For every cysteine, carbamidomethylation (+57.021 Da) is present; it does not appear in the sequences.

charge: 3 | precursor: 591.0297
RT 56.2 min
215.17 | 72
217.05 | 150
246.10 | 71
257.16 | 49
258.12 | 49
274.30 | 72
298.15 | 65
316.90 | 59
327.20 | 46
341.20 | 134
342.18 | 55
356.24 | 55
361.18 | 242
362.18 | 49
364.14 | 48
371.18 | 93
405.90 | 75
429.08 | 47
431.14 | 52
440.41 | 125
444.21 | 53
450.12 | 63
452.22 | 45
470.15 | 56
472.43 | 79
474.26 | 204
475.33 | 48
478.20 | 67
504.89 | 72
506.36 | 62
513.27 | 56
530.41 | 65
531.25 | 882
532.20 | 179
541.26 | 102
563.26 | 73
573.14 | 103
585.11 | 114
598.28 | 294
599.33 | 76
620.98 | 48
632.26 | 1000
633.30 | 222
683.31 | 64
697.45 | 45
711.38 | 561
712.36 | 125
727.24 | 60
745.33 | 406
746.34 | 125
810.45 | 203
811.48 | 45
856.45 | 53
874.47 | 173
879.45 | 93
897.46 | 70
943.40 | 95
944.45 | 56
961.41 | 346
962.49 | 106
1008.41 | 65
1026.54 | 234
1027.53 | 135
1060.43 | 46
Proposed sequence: KVISIGIVSELTGLSVR - very high
Formula: C79H143N21O24; Theoretical neutral mass: 1770.0615 Da; Precursor error: +3.3 ppm; Explained intensity: 77%; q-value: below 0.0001; Species: Bacillus subtilis; Measured neutral mass: 1770.067 Da; Order taken from the database: K1-I3, S4-I5, S15-R17
Assignments:
215.17 | 72 = unknown
217.05 | 150 = unknown
246.10 | 71 = unknown
257.16 | 49 = unknown
258.12 | 49 = unknown
274.30 | 72 = unknown
298.15 | 65 = unknown
316.90 | 59 = unknown
327.20 | 46 = unknown
341.20 | 134 = b3
342.18 | 55 = unknown
356.24 | 55 = b7^2
361.18 | 242 = y3
362.18 | 49 = y3 isotope
364.14 | 48 = unknown
371.18 | 93 = unknown
405.90 | 75 = b8^2
429.08 | 47 = unknown
431.14 | 52 = unknown
440.41 | 125 = b9-H2O^2
444.21 | 53 = unknown
450.12 | 63 = unknown
452.22 | 45 = unknown
470.15 | 56 = unknown
472.43 | 79 = unknown
474.26 | 204 = y4
475.33 | 48 = y4 isotope
478.20 | 67 = unknown
504.89 | 72 = unknown
506.36 | 62 = unknown
513.27 | 56 = unknown
530.41 | 65 = unknown
531.25 | 882 = y5
532.20 | 179 = y5 isotope
541.26 | 102 = b5
563.26 | 73 = unknown
573.14 | 103 = unknown
585.11 | 114 = precursor-H2O^3
598.28 | 294 = b6
599.33 | 76 = b6 isotope
620.98 | 48 = b12^2
632.26 | 1000 = y6
633.30 | 222 = y6 isotope
683.31 | 64 = unknown
697.45 | 45 = unknown
711.38 | 561 = b7
712.36 | 125 = b7 isotope
727.24 | 60 = unknown
745.33 | 406 = y7
746.34 | 125 = y7 isotope
810.45 | 203 = b8
811.48 | 45 = b8 isotope
856.45 | 53 = y8-H2O
874.47 | 173 = y8
879.45 | 93 = b9-H2O
897.46 | 70 = b9
943.40 | 95 = y9-H2O
944.45 | 56 = unknown
961.41 | 346 = y9
962.49 | 106 = y9 isotope
1008.41 | 65 = unknown
1026.54 | 234 = b10
1027.53 | 135 = b10 isotope
1060.43 | 46 = y10

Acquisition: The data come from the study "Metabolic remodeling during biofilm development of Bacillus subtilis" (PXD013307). The sample was obtained from Bacillus subtilis subsp. subtilis NCIB 3610 = ATCC 6051 = DSM 10. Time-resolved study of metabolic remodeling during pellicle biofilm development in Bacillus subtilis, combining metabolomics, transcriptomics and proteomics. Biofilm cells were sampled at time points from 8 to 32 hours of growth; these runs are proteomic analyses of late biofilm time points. The sample: strain: NCIB 3610; material: pellicle biofilm cells; time: 28 h. Peptides were produced with trypsin as the protease. Fragmentation method: HCD. The fragment scans are low resolution (about ±0.5 m/z).